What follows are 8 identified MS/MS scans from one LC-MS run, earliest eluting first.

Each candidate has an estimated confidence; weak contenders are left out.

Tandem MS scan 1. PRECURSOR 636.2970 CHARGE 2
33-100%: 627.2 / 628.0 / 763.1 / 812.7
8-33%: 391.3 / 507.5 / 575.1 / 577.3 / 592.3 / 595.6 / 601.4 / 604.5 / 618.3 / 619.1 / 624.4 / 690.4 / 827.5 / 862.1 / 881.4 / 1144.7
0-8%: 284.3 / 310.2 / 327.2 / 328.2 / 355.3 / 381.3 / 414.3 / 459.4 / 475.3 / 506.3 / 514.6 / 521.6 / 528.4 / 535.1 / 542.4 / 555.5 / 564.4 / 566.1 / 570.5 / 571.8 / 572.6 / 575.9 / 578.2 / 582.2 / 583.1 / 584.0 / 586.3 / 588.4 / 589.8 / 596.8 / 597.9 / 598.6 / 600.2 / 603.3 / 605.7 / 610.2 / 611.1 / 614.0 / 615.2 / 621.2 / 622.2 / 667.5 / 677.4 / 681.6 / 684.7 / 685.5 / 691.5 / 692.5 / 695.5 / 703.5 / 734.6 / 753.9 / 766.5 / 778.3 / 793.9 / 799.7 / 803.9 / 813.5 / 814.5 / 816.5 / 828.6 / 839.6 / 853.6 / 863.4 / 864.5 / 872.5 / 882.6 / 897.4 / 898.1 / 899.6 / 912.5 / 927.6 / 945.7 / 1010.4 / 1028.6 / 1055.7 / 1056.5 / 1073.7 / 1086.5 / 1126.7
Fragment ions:
328.2: b3-18
391.3: y3
506.3: y4
507.5: y9^2
564.4: b5-18
577.3: y5
578.2: y5 M+1
582.2: b5
627.2: precursor-18^2
677.4: b6-18
690.4: y6
691.5: y6 M+1
695.5: b6
766.5: b7
827.5: y7
828.6: y7 M+1
863.4: b8-18
864.5: b8-18 M+1
881.4: b8
Match: EESVHLADM(ox)PK (good, 90%)

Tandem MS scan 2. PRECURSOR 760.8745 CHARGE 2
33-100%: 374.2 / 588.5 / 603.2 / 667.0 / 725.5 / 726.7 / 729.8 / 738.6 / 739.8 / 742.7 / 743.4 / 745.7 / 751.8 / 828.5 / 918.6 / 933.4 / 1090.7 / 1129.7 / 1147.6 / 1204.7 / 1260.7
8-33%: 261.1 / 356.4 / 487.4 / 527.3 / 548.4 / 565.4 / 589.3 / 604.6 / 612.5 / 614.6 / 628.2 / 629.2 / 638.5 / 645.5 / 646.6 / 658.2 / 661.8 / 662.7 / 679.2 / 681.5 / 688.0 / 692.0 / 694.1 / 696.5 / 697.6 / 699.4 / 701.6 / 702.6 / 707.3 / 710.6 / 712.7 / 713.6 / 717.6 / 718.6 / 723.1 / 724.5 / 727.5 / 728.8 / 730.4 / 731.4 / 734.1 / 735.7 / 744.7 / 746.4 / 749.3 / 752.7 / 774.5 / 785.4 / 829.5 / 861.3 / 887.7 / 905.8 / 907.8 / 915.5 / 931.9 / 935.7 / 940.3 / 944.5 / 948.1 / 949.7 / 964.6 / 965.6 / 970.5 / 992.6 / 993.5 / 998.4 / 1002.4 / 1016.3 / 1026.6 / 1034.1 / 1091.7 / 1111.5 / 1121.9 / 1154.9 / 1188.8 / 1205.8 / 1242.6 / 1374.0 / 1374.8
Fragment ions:
261.1: y2
374.2: b5 or y3
487.4: y4
588.5: y5
589.3: y5 M+1
603.2: y12^2 or b8
638.5: y13^2
667.0: y14^2
701.6: y6
702.6: y6 M+1
710.6: y15^2
751.8: precursor-18^2
915.5: b11-18
918.6: y8
933.4: b11
1090.7: y10
1091.7: y10 M+1
1147.6: y11
1204.7: y12
1205.8: y12 M+1
1242.6: b14-18
1260.7: b14
1374.8: b15
Match: TSGAGGGDC(cam)GITIINK (firm, 99%)

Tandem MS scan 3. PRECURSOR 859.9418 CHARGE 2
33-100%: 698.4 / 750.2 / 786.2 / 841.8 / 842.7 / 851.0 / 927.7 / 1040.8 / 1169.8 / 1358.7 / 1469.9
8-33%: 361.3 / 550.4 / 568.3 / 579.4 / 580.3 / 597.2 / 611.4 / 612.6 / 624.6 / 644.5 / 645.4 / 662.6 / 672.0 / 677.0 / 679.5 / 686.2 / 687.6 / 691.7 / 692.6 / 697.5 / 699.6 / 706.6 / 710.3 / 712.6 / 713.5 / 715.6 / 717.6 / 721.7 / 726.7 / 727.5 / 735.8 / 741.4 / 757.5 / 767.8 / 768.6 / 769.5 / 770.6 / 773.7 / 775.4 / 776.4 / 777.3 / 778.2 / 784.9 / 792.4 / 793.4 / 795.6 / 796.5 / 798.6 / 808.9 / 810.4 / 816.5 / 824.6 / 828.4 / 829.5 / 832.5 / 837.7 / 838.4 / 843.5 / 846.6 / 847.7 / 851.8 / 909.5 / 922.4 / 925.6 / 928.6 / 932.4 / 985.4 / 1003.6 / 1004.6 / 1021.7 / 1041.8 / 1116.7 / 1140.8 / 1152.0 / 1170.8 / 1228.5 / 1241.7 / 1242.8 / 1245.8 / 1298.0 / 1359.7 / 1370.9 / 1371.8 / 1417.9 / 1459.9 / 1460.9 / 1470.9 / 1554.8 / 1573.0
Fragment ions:
361.3: y3
550.4: b5
611.4: y5
679.5: b6
698.4: y6
699.6: y6 M+1
706.6: y13^2
750.2: y14^2
769.5: y7
770.6: y7 M+1
775.4: b7-17
792.4: b7
793.4: b7 M+1
851.0: precursor-18^2
927.7: y9
928.6: y9 M+1
1003.6: b10-18
1004.6: b10-17
1021.7: b10
1040.8: y10
1041.8: y10 M+1
1169.8: y11
1170.8: y11 M+1
1228.5: b12-17
1245.8: b12
1298.0: y12
1358.7: b13
1359.7: b13 M+1
1459.9: b14
1460.9: b14 M+1
1554.8: b15-18
1573.0: b15
Match: GYSNQEIASASHITIK (firm, 99%)

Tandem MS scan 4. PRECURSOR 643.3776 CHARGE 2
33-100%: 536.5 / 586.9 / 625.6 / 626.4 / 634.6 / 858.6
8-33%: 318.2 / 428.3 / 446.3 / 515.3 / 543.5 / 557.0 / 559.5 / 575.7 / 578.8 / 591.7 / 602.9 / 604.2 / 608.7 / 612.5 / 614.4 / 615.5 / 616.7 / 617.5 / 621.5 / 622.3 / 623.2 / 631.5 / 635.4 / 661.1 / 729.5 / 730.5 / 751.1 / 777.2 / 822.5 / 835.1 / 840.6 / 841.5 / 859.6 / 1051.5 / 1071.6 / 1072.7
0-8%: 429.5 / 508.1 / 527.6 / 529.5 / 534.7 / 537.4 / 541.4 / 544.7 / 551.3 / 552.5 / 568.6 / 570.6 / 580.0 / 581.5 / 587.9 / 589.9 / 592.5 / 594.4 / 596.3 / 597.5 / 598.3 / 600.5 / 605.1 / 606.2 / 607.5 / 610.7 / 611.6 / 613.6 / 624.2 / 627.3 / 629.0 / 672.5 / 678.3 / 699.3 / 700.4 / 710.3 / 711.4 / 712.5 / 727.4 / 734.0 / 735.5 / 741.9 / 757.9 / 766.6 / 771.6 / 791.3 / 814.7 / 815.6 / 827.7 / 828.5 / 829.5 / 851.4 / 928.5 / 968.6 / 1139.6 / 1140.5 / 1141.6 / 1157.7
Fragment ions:
318.2: y3
428.3: b5
446.3: y4
536.5: y11^2
541.4: y5-18
559.5: y5
586.9: y12^2
596.3: b7-18
614.4: b7
634.6: precursor-18^2
672.5: y6
727.4: b8
729.5: y7
822.5: b9-18
840.6: b9
858.6: y8
859.6: y8 M+1
968.6: b10
1071.6: y11
1072.7: y11 M+1
1139.6: b12
1140.5: b12 M+1
Match: LTGGVEGLLKGNK (firm, 99%)

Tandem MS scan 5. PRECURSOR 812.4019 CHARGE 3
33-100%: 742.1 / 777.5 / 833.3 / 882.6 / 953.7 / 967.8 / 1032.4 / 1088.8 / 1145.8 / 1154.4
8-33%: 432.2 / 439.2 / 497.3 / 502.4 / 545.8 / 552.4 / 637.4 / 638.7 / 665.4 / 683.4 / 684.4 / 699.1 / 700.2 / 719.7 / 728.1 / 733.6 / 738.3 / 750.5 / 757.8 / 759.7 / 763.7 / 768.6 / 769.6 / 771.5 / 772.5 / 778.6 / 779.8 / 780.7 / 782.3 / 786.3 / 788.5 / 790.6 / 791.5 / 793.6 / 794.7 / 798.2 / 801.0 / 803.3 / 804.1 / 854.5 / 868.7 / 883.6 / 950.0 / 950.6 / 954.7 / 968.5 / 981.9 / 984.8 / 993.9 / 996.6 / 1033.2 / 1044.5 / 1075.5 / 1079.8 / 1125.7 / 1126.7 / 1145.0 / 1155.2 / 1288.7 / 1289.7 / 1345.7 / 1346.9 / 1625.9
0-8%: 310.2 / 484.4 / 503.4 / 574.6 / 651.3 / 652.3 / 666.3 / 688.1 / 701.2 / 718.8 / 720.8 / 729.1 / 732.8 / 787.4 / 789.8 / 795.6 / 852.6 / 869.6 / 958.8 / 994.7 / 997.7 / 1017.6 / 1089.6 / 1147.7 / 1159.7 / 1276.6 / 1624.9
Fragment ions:
432.2: b4-18
484.4: y4-18
502.4: y4
503.4: y4 M+1
574.6: y11^2
683.4: b6-17
684.4: b6-17 M+1
700.2: b6
742.1: b13^2
768.6: b14-18^2
771.5: b7
772.5: b7 M+1
777.5: b14^2
793.6: y7-18
804.1: b15-18^2
833.3: y15^2
852.6: b16-18^2
868.7: y16^2
882.6: y8
883.6: y8 M+1
950.0: y17^2
953.7: y9
954.7: y9 M+1
958.8: b18-18^2
967.8: b18^2
993.9: y18^2
996.6: b9
997.7: b9 M+1
1032.4: b19^2
1079.8: b20-18^2
1088.8: b20^2
1125.7: y20^2
1145.0: b21^2 or y21-18^2
1147.7: y11
1154.4: y21^2
1159.7: b10
1276.6: y12
1288.7: b11
1289.7: b11 M+1
1345.7: b12
1346.9: b12 M+1
1624.9: b15
1625.9: b15 M+1
Match: KGYTSYAPQYEGHAAPPDEILK (firm, 99%)

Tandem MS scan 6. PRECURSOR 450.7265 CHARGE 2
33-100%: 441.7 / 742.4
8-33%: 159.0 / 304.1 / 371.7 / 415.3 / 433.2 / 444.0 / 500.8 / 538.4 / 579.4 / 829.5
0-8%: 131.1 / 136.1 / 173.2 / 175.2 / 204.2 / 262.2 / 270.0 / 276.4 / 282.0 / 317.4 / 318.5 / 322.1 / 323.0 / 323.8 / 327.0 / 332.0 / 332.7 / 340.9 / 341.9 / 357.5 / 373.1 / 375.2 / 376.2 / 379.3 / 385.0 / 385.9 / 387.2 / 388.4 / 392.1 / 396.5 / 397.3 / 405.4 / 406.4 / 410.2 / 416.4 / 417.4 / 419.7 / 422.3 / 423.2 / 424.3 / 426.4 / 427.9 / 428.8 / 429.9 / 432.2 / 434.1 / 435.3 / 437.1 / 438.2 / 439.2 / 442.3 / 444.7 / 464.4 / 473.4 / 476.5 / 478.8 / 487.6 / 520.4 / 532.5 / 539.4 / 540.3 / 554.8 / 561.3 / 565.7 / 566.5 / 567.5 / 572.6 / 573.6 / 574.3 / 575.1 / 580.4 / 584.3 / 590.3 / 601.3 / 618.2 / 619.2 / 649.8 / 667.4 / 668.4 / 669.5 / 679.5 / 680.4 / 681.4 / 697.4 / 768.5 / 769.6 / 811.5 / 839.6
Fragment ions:
131.1: a2
136.1: Imm-Y
159.0: b2
204.2: y2
304.1: b3-18
371.7: y6^2
415.3: y7^2
441.7: precursor-18^2
464.4: y4
579.4: y5
580.4: y5 M+1
584.3: b5
697.4: b6
742.4: y6
811.5: y7-18
829.5: y7
Match: ASYDFLGK (firm, 99%)

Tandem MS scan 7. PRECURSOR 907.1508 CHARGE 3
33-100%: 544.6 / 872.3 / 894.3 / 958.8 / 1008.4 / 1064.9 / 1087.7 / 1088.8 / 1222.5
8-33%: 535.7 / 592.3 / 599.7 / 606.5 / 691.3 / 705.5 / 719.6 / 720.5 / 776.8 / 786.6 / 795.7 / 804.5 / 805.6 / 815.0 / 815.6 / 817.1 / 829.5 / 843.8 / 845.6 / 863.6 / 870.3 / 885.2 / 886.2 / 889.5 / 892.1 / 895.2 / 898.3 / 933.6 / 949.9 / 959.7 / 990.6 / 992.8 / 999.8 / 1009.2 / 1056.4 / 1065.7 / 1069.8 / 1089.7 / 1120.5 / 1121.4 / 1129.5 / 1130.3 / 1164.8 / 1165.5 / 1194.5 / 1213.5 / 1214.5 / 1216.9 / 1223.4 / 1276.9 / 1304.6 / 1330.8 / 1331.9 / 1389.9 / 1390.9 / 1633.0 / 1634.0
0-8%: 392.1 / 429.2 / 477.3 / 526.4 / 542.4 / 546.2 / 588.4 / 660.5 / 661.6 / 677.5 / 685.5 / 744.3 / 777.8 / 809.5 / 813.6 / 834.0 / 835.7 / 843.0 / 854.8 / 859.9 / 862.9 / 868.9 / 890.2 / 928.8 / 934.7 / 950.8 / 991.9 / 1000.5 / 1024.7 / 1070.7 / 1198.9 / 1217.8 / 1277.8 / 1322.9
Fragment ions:
477.3: y4
544.6: y10^2
588.4: y5-18
592.3: b5
606.5: y5
677.5: a6
705.5: b6
719.6: y6
720.5: y6 M+1
786.6: y14^2 or b7-18
804.5: b7
815.6: y7-17
817.1: b14^2
843.8: y15^2
885.2: b16-18^2 or y16-18^2
894.3: y16^2 or b16^2
933.6: b8 or y8
949.9: y17-18^2
958.8: y17^2
1008.4: y18^2
1064.9: y19^2
1069.8: y10-18
1087.7: y10
1088.8: y10 M+1
1120.5: y20-18^2
1129.5: y20^2
1164.8: y21^2
1216.9: y11
1217.8: y11 M+1
1222.5: y22^2
1276.9: b11
1277.8: b11 M+1
1330.8: y12
1331.9: y12 M+1
1389.9: b12
1390.9: b12 M+1
1633.0: b14
1634.0: b14 M+1
Match: IYDAELVETNKINEPGTIIETTKK (firm, 99%)

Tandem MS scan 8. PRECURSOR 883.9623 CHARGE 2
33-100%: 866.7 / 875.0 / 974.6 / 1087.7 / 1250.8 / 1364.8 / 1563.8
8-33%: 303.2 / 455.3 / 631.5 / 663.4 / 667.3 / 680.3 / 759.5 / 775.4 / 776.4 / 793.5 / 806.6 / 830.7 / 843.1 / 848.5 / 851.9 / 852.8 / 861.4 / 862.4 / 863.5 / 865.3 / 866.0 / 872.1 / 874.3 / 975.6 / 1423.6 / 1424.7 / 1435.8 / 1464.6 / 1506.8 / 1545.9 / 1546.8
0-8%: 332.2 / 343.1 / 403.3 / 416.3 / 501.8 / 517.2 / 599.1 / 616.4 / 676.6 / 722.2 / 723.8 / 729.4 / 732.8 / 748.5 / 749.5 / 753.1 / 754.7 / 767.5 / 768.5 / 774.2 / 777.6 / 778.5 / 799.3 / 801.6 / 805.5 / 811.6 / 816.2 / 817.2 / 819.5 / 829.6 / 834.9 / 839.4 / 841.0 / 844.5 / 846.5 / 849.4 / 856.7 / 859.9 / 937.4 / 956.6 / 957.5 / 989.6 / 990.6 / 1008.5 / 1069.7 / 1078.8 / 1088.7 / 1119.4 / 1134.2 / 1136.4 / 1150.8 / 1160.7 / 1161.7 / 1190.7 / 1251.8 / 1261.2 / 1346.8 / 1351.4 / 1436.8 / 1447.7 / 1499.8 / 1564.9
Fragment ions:
303.2: y3
332.2: b3
403.3: b4
416.3: y4
517.2: b5
631.5: y6
663.4: b6-17
680.3: b6
759.5: y7
775.4: b7-18
776.4: b7-17
793.5: b7
830.7: y8
862.4: b8-18
863.5: b8-17
875.0: precursor-18^2
937.4: b9
956.6: y10-18
974.6: y10
975.6: y10 M+1
990.6: b10-18
1008.5: b10
1069.7: y11-18
1087.7: y11
1088.7: y11 M+1
1250.8: y12
1251.8: y12 M+1
1346.8: y13-18
1364.8: y13
1435.8: y14
1447.7: b14-17
1464.6: b14
1506.8: y15
1545.9: b15-18
1546.8: b15-17
1563.8: b15
1564.9: b15 M+1
Match: M(ox)LAANYLSGAQNTLVGK (firm, 99%)

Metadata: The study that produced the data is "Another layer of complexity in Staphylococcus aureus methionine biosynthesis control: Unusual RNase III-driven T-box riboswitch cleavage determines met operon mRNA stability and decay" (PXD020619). The specimen is from Staphylococcus aureus subsp. aureus str. Newman. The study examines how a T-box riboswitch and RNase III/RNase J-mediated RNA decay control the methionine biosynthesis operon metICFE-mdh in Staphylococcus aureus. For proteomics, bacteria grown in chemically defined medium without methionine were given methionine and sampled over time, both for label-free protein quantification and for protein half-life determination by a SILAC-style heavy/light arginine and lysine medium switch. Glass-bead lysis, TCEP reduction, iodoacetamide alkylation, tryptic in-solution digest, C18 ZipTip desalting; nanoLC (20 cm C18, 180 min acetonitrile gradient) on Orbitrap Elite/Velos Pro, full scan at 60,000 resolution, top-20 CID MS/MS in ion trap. Experimental condition: strain: Newman; material: cells; medium: chemically defined medium without methionine; treatment: methionine addition after methionine deprivation; dose: 10 mM methionine; time: 60 min after methionine addition; method: Orbitrap Elite, label-free. Proteins were proteolysed with trypsin. MS/MS fragmentation: CID. MS2 resolution: low (0.5 m/z tolerance).